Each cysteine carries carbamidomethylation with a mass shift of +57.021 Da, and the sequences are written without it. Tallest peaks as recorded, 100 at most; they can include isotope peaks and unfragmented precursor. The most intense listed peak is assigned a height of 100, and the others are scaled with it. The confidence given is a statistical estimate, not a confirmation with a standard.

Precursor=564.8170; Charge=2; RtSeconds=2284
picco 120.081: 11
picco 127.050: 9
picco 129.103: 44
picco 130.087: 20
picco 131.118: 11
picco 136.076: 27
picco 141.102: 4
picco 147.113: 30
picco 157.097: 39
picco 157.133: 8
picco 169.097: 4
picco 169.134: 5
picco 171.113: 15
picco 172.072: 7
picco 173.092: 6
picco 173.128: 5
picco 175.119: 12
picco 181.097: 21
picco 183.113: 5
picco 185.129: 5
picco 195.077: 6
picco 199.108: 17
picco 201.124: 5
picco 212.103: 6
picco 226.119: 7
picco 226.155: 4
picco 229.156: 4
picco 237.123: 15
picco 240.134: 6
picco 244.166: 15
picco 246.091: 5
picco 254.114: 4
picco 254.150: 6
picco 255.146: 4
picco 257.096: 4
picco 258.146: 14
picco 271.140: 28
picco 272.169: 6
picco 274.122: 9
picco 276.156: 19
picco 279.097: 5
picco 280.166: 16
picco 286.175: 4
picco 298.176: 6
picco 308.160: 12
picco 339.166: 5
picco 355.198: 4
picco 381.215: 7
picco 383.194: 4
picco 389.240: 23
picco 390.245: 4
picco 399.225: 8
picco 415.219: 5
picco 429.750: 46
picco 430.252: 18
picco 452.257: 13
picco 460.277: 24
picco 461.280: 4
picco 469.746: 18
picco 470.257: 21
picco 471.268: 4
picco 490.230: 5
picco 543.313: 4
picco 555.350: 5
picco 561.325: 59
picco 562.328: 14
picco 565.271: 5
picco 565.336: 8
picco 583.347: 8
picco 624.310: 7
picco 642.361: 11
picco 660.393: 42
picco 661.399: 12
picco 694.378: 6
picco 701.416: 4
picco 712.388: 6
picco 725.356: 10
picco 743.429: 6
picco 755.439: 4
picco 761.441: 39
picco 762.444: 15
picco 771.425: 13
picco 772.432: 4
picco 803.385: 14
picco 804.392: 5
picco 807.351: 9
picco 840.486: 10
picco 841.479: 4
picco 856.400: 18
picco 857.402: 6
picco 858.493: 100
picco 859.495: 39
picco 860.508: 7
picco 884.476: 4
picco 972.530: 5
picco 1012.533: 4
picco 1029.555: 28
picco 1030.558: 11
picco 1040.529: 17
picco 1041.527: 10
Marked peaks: 147.113 y1, 276.156 y2, 389.240 y3, 460.277 y4, 561.325 y5, 660.393 y6, 761.441 y7, 858.493 y8, 429.750 y8++, 972.530 y9, 1029.555 y10, 157.097 b2, 271.140 b3, 130.087 y1-NH3, 258.146 y2-H2O, 543.313 y5-H2O, 743.429 y7-H2O, 840.486 y8-H2O, 1012.533 y10-NH3, 254.114 b3-NH3, 129.103 a2, 157.133 int. AL-CO, 171.113 int. PT-CO, 172.072 int. GN, 173.092 int. TA, 173.128 int. TV-CO, 181.097 int. PT-H2O, 183.113 int. TV-H2O, 185.129 int. AL, 199.108 int. PT, 201.124 int. TV, 212.103 int. NP, 280.166 int. PTV-H2O, 286.175 int. TAL, 298.176 int. PTV, 399.225 int. PTVT, 415.219 int. TALE, 583.347 int. PTVTAL, 390.245 y3 isotope, 430.252 y8++ isotope, 461.280 y4 isotope, 562.328 y5 isotope, 661.399 y6 isotope, 762.444 y7 isotope, 859.495 y8 isotope, 1030.558 y10 isotope
Matches: {"VGNPTVTALEK": "99%"}
Chemical formula: C49H85N13O17; Calculated mass: 1127.6186 Da; Mass error: +0.7 ppm; Bond coverage: 10 of 10; Order not shown by the fragments: none

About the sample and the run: Sample conditions: organism: Clostridium kluyveri-dominated enrichment culture; material: cell pellet; medium: mineral medium. The proteins were cleaved with trypsin. The instrument in this experiment was Q Exactive; ions were fragmented by HCD.